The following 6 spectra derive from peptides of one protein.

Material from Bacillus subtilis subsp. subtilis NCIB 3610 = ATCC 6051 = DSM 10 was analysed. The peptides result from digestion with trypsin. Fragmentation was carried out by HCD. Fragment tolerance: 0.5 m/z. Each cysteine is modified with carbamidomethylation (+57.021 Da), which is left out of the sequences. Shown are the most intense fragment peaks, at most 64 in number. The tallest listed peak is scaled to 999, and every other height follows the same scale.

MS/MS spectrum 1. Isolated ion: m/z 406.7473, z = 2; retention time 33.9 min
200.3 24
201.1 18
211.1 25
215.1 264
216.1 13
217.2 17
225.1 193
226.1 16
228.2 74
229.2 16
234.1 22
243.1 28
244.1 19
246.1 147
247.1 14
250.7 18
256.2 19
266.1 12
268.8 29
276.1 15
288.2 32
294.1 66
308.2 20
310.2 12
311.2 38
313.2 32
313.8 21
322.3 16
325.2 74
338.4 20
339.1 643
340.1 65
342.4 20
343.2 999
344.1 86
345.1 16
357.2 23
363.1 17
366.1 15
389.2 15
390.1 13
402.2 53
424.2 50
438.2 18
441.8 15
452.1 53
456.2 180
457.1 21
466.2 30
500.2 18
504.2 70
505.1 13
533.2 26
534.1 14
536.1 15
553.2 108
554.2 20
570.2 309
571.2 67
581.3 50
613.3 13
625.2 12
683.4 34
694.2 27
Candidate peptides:
1. ELNLPVK	98%
Fragment ions: y2 246.1 | y3 343.2 | y4 456.2 | y5 570.2 | y6 683.4 | b2 243.1 | b3 357.2 | y3-18 325.2 | y5-17 553.2 | b2-18 225.1 | b3-18 339.1 | b4-18 452.1 | a2 215.1 | y4+i 457.1 | y5-17+i 554.2 | y5+i 571.2

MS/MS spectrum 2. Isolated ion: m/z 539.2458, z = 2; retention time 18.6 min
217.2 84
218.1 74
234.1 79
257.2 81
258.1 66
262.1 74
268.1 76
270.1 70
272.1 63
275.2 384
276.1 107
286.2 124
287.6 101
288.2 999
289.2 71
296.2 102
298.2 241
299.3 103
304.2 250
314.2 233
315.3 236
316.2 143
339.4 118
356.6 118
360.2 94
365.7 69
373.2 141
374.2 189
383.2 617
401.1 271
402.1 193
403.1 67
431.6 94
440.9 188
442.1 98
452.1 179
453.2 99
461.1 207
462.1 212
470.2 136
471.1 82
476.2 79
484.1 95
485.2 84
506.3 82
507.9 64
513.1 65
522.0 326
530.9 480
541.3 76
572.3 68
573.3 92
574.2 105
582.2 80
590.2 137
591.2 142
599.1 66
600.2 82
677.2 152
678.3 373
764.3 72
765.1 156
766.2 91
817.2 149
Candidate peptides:
1. [-17.0265]-QSDSSEWKK	99%
Fragment ions: y2 275.2 | y3 461.1 | y4 590.2 | y5 677.2 | y6 764.3 | b4 401.1 | y2-18 257.2 | y4-18 572.3 | b6-18 599.1 | b6-17 600.2 | a3 286.2

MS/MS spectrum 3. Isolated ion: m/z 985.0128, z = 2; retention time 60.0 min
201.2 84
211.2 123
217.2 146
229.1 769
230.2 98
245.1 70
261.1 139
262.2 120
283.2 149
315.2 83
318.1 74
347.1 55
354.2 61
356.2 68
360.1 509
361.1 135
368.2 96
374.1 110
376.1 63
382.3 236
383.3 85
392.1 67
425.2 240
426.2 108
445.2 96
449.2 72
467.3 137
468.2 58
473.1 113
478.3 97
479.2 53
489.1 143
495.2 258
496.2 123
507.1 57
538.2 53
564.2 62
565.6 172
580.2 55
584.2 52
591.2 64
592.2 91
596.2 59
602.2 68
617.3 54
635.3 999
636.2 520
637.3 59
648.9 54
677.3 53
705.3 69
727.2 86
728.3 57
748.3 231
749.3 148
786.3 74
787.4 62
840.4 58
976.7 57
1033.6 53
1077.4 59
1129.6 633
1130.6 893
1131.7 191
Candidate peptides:
1. VEMIFGYPGGAVLPIYDK	99%
Fragment ions: y3 425.2 | y4 538.2 | y5 635.3 | y6 748.3 | y11 1129.6 | y11^2 565.6 | b2 229.1 | b3 360.1 | b4 473.1 | b6 677.3 | b7 840.4 | y2-17 245.1 | y5-18 617.3 | b2-18 211.2 | b5-18 602.2 | b10-18 1033.6 | a2 201.2 | a4 445.2 | b3+i 361.1 | y5+i 636.2

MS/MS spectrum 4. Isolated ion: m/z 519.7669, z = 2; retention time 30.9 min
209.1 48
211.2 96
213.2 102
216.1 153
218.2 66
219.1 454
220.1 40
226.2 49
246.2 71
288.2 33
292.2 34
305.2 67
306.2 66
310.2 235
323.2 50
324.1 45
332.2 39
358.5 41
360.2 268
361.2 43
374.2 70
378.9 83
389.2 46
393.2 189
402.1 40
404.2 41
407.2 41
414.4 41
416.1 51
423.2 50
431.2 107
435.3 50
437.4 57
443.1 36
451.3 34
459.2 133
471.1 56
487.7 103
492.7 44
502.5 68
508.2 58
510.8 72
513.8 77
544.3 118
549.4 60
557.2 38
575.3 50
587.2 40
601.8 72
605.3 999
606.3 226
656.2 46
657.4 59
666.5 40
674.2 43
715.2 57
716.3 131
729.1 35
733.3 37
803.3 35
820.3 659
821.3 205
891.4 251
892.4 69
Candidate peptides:
1. FASQPDFVK	99%
Fragment ions: y2 246.2 | y3 393.2 | y4 508.2 | y5 605.3 | y6 733.3 | y7 820.3 | y8 891.4 | b2 219.1 | b8 892.4 | y5-18 587.2 | y6-17 716.3 | b3-18 288.2 | b4-18 416.1 | y5+i 606.3 | y7+i 821.3

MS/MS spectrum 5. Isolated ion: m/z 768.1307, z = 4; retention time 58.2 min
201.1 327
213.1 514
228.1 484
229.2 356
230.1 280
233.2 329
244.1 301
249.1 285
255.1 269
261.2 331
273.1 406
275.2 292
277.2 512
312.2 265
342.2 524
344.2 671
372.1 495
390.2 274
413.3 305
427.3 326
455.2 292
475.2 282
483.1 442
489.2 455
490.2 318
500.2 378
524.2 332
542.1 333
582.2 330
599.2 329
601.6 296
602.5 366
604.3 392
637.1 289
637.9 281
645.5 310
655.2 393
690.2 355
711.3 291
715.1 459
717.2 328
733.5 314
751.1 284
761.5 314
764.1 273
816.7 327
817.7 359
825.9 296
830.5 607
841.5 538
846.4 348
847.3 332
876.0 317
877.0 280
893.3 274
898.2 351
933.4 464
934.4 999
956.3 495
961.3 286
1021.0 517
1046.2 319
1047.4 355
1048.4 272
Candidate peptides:
1. GTNVQVDSASAECTQTMSGALMLIESLKK	99%
Fragment ions: y2 275.2 | y4 475.2 | y5 604.3 | y7 830.5 | y14^2 761.5 | y16^2 876.0 | y17^2 956.3 | y18^2 1021.0 | y26^3 933.4 | b3 273.1 | b4 372.1 | b5 500.2 | b6 599.2 | b18^2 934.4 | b3-18 255.1 | b14^2 or y13^2 711.3

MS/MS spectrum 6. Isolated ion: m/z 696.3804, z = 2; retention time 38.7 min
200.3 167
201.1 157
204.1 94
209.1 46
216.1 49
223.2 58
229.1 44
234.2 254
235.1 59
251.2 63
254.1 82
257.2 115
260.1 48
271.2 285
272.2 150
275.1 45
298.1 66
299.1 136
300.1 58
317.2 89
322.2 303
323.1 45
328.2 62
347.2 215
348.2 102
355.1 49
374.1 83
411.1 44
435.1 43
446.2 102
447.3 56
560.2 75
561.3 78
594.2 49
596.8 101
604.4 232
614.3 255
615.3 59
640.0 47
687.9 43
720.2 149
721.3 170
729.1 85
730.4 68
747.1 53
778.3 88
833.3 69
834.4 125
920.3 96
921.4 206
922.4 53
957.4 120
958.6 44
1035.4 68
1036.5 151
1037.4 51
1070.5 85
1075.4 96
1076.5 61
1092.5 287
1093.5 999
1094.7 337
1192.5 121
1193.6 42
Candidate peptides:
1. IAHIDIDPAEIGK	99%
Fragment ions: y2 204.1 | y3 317.2 | y4 446.2 | y6 614.3 | y9 957.4 | y10 1070.5 | y11^2 604.4 | y12^2 640.0 | b3 322.2 | b4 435.1 | b7 778.3 | b10 1075.4 | y3-18 299.1 | y6+i 615.3 | b10+i 1076.5

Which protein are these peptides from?
Acetolactate synthase large subunit (ilvB, P37251).

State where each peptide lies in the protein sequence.
GTNVQVDSASAECTQTMSGALMLIESLKK (2-30), VEMIFGYPGGAVLPIYDK (33-50), IAHIDIDPAEIGK (311-323), QSDSSEWKK (349-357), ELNLPVK (469-475), FASQPDFVK (504-512).

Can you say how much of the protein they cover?
The peptides include 85 of the 574 residues of the protein (15%).